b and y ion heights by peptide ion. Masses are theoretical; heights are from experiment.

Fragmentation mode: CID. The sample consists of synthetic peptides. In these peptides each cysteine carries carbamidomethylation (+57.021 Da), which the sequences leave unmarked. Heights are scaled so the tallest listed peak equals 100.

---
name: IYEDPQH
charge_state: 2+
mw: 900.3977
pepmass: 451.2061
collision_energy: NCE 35
mz: [156.077, 277.155, 381.188, 394.664, 406.197, 496.215, 521.224, 625.258, 746.336, 788.321]
i: [1, 44, 16, 4, 8, 16, 9, 100, 2, 15]
annotation: ["y_1", "b_2", "y_3", "y_6²⁺", "b_3", "y_4", "b_4", "y_5", "b_6", "y_6"]

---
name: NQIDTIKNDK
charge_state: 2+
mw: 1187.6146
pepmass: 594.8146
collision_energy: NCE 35
mz: [243.109, 262.140, 356.193, 359.708, 376.183, 471.220, 473.764, 504.278, 521.762, 537.793, 572.267, 617.362, 685.352, 718.409, 833.436, 927.489, 946.520, 1042.516]
i: [39, 5, 26, 5, 20, 10, 7, 20, 3, 11, 11, 8, 5, 36, 89, 5, 100, 18]
annotation: ["b_2", "y_2", "b_3", "y_6²⁺", "y_3", "b_4", "y_8²⁺", "y_4", "b_9²⁺", "y_9²⁺", "b_5", "y_5", "b_6", "y_6", "y_7", "b_8", "y_8", "b_9"]

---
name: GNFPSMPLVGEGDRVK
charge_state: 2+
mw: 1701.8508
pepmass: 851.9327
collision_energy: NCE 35
mz: [319.140, 402.282, 486.777, 503.225, 535.304, 574.331, 600.824, 634.265, 644.340, 692.866, 703.373, 731.318, 760.395, 766.401, 778.880, 823.422, 844.402, 859.463, 943.471, 972.547, 1000.492, 1069.600, 1129.535, 1200.641, 1287.673, 1301.583, 1384.725, 1457.684, 1556.753]
i: [3, 8, 3, 2, 7, 13, 33, 8, 3, 100, 4, 2, 34, 38, 4, 2, 1, 8, 6, 3, 1, 82, 5, 11, 8, 4, 20, 1, 4]
annotation: ["b_3", "y_3", "y_9²⁺", "b_5", "y_10²⁺", "y_5", "y_11²⁺", "b_6", "y_12²⁺", "y_13²⁺", "y_6", "b_7", "y_7", "y_14²⁺", "b_15²⁺", "y_15²⁺", "b_8", "y_8", "b_9", "y_9", "b_10", "y_10", "b_11", "y_11", "y_12", "b_13", "y_13", "b_14", "b_15"]

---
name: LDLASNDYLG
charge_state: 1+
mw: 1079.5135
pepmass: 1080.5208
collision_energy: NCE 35
mz: [581.257, 614.314, 668.289, 729.341, 739.326, 852.410, 892.405, 1005.489]
i: [2, 3, 6, 13, 3, 6, 47, 100]
annotation: ["y_5", "b_6", "y_6", "b_7", "y_7", "y_8", "b_8", "b_9"]

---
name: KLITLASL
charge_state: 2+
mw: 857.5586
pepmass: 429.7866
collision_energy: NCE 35
mz: [132.102, 219.134, 242.186, 290.171, 320.723, 355.270, 364.239, 403.255, 456.318, 504.303, 569.402, 617.387, 640.439, 727.471]
i: [18, 66, 9, 38, 1, 71, 18, 18, 17, 64, 62, 12, 100, 79]
annotation: ["y_1", "y_2", "b_2", "y_3", "b_6²⁺", "b_3", "b_7²⁺", "y_4", "b_4", "y_5", "b_5", "y_6", "b_6", "b_7"]

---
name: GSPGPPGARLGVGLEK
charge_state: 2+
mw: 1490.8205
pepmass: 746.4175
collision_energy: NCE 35
mz: [446.261, 597.354, 602.351, 625.864, 673.365, 674.391, 715.435, 717.907, 1046.574, 1096.647, 1193.700, 1216.680, 1250.722, 1345.722]
i: [2, 10, 2, 3, 2, 100, 3, 1, 3, 3, 2, 3, 3, 3]
annotation: ["y_4", "y_12²⁺", "y_6", "y_13²⁺", "b_15²⁺", "y_14²⁺", "y_7", "y_15²⁺", "b_12", "y_11", "y_12", "b_14", "y_13", "b_15"]

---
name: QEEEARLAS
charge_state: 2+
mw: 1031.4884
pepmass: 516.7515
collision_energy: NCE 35
mz: [177.087, 258.108, 259.158, 290.171, 372.170, 387.151, 388.201, 428.712, 446.272, 452.722, 464.230, 587.231, 646.352, 743.332, 775.394, 856.416, 904.437]
i: [7, 10, 8, 5, 3, 5, 5, 5, 30, 5, 100, 3, 12, 3, 22, 5, 2]
annotation: ["y_2", "b_2", "y_5²⁺", "y_3", "b_6²⁺", "b_3", "y_7²⁺", "b_7²⁺", "y_4", "y_8²⁺", "b_8²⁺", "b_5", "y_6", "b_6", "y_7", "b_7", "y_8"]

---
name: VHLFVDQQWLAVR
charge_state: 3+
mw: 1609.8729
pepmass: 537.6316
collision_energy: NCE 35
mz: [175.119, 229.658, 237.135, 249.147, 274.187, 322.698, 345.224, 350.219, 356.195, 386.727, 420.224, 450.756, 458.309, 484.253, 497.287, 508.270, 557.804, 577.293, 596.355, 631.338, 633.835, 644.388, 669.354, 687.880, 711.382, 718.888, 756.410, 772.446, 839.441, 967.500]
i: [5, 7, 3, 5, 18, 23, 72, 5, 5, 8, 33, 7, 100, 72, 7, 18, 2, 66, 25, 5, 90, 100, 26, 5, 15, 8, 2, 18, 11, 18]
annotation: ["y_1", "y_4²⁺", "b_2", "b_4²⁺", "y_2", "y_5²⁺", "y_3", "b_3", "b_6²⁺", "y_6²⁺", "b_7²⁺", "y_7²⁺", "y_4", "b_8²⁺", "b_4", "y_8²⁺", "y_9²⁺", "b_9²⁺", "b_5", "y_10²⁺", "b_10²⁺", "y_5", "b_11²⁺", "y_11²⁺", "b_6", "b_12²⁺", "y_12²⁺", "y_6", "b_7", "b_8"]